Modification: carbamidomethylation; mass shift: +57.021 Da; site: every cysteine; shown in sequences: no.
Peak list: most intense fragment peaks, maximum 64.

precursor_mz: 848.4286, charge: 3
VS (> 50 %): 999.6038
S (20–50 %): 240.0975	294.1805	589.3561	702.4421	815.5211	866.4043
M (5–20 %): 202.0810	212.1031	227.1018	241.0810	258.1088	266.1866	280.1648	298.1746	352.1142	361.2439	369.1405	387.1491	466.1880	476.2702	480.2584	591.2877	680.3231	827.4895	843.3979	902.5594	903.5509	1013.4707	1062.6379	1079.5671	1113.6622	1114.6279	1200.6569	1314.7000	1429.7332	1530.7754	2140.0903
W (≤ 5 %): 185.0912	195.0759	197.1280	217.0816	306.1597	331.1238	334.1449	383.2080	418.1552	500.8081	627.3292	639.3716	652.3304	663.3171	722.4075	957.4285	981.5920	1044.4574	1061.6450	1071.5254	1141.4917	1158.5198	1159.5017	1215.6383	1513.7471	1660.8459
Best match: EQEPPVWFTDNSNPSLILDTIK - 99%
PTMs: none | Elemental formula: C115H175N27O38 | Calculated monoisotopic mass: 2542.2591 Da | Mass error: +1.9 ppm | Share of listed intensity explained: 77% | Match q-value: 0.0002 | Taxon: Sordaria macrospora | Specificity: one end was not made by the enzyme | Order not shown by the fragments: E1-Q2, P4-V6, D10-S12, T20-K22
Peaks accounted for:
185.0912  int(PS)
197.1280  int(PV)
202.0810  int(NS)
212.1031  int(NP)
217.0816  int(TD)
227.1018  int(EP)
240.0975  b2-H2O
241.0810  b2-NH3
258.1088  b2
280.1648  int(PSL-H2O)
294.1805  int(PPV)
298.1746  int(PSL)
331.1238  int(TDN)
361.2439  y3
369.1405  b3-H2O
383.2080  int(PVW)
387.1491  b3
418.1552  int(TDNS)
466.1880  b4-H2O
476.2702  y4
480.2584  int(PPVW)
589.3561  y5
627.3292  int(PPVWF)
639.3716  int(PSLILD)
652.3304  a6
680.3231  b6
702.4421  y6
815.5211  y7
866.4043  b7
902.5594  y8
981.5920  y9-H2O
999.6038  y9
1013.4707  b8
1113.6622  y10
1429.7332  y13
1513.7471  y14-NH3
1530.7754  y14
1660.8459  y15-NH3
2140.0903  y19-NH3

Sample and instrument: Source organism: Sordaria macrospora. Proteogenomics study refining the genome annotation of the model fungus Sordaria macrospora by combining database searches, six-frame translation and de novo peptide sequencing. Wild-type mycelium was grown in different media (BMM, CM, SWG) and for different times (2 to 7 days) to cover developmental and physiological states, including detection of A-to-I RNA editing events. Sample details: strain: R19027 (wild type); genotype: wild type; genome: PRJNA391581; material: mycelium; time: 7 days; medium: BMM liquid medium; method: trypsin digestion, pH 8. Enzymatic digestion was performed using trypsin.